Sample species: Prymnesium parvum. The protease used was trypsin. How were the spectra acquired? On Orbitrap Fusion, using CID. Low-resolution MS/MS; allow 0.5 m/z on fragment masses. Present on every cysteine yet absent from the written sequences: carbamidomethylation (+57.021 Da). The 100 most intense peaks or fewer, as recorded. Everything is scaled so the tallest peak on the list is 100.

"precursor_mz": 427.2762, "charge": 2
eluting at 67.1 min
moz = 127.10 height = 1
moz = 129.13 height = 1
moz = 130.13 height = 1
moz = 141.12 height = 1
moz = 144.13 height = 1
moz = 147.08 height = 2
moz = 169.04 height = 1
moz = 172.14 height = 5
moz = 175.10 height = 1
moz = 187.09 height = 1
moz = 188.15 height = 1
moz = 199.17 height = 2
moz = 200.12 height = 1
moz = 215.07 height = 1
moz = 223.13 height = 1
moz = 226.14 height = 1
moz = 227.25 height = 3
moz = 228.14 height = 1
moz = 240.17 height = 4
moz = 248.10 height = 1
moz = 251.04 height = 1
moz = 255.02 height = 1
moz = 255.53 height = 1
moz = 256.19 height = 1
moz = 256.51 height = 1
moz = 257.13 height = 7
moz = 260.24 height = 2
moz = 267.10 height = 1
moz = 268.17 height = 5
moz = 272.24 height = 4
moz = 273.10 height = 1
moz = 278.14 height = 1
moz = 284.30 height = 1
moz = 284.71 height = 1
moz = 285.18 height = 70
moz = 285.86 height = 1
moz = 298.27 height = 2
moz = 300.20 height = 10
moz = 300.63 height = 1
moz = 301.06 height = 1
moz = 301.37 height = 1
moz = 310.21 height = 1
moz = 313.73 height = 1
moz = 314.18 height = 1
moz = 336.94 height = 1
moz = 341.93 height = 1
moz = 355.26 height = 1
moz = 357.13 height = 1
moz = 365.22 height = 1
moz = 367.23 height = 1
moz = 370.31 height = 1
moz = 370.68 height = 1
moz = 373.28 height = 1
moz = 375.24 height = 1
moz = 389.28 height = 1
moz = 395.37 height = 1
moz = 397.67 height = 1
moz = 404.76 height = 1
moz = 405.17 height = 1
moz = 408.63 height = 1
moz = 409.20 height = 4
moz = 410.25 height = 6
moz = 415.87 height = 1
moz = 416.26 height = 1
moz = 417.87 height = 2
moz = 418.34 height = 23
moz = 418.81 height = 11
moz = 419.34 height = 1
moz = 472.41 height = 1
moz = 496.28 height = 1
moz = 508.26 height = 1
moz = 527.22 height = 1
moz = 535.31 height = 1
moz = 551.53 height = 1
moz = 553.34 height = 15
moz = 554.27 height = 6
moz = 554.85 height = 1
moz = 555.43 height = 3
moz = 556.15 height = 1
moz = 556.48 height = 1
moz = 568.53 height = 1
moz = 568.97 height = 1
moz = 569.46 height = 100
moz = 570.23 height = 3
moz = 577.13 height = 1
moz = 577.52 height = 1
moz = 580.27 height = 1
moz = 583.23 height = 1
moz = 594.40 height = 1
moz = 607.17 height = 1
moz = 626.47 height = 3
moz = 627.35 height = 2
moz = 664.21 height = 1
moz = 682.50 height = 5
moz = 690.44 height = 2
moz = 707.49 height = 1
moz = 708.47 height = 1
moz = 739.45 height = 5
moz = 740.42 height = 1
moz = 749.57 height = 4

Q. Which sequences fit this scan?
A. {"NGLPVIIK": 0.99}

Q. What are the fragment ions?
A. [(569.46, "y5"), (285.18, "b3"), (418.34, "parent-H2O^2"), (257.13, "a3"), (682.50, "y6"), (268.17, "b3-NH3"), (172.14, "b2"), (739.45, "y7"), (147.08, "y1"), (740.42, "y7 iso1")]

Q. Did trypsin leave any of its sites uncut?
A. No site was missed.